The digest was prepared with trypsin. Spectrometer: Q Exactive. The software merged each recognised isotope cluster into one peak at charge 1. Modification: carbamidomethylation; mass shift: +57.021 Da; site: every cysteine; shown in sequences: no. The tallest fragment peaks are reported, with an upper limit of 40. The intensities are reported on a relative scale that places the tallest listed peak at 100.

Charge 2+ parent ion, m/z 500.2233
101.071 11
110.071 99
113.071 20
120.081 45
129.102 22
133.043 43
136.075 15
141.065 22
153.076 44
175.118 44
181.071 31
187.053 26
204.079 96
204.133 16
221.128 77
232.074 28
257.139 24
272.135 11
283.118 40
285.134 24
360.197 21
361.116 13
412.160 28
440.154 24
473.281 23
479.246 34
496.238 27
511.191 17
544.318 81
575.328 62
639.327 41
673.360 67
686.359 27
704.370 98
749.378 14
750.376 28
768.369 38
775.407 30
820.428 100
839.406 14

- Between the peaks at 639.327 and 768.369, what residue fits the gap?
  The difference is 129.042, which corresponds to glutamate (E), residue mass 129.043.

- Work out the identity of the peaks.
  175.118 [y1], 639.327 [y5], 768.369 [y6], 839.406 [y7], 232.074 [b2], 361.116 [b3], 575.328 [y5-CH4SO], 704.370 [y6-CH4SO], 775.407 [y7-CH4SO], 133.043 [a1], 204.079 [a2], 120.081 [immonium F]

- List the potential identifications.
  1) CAEGFM[+15.9949]LR (prob. 99%)

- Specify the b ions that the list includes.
  b2 and b3.

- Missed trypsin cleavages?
  No.

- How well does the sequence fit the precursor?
  Theoretical m/z = 500.2230, thus error = +0.7 ppm.